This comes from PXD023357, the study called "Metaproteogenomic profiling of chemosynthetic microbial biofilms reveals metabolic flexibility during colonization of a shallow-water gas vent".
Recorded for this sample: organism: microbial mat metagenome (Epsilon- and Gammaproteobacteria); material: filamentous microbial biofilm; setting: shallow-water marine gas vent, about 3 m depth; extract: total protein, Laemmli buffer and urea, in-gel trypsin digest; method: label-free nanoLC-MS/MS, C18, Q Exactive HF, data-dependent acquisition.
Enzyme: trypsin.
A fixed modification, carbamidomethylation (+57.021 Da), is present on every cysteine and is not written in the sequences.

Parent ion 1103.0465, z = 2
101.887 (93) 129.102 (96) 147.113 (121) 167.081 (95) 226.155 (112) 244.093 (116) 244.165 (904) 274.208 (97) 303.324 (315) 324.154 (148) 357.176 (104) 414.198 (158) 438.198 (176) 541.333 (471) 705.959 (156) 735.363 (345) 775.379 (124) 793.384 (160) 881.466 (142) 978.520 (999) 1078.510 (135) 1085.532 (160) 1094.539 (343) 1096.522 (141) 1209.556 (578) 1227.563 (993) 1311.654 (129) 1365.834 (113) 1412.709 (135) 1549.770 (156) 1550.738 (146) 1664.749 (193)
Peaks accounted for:
- 129.102: y1-H2O
- 147.113: y1
- 226.155: y2-H2O
- 244.093: b2
- 244.165: y2
- 324.154: int PPE
- 357.176: b3
- 414.198: b4
- 438.198: int PPEN
- 541.333: y5
- 775.379: y14^2+
- 793.384: b7
- 881.466: y8
- 978.520: y9
- 1078.510: b10-H2O
- 1094.539: parent-NH3^2+
- 1096.522: b10
- 1209.556: b11-H2O
- 1227.563: b11
- 1311.654: y12
- 1412.709: y13
- 1549.770: y14
- 1550.738: b14
- 1664.749: b15
Assignment: NELGIEHTTTMPPENPSLPK (almost certain)
Modified residues: none
Chemical formula: C95H153N25O33S
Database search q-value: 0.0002
Precursor neutral mass: 2204.078 Da
Order taken from the database: N1-E2, I5-E6, P13-E14, P16-L18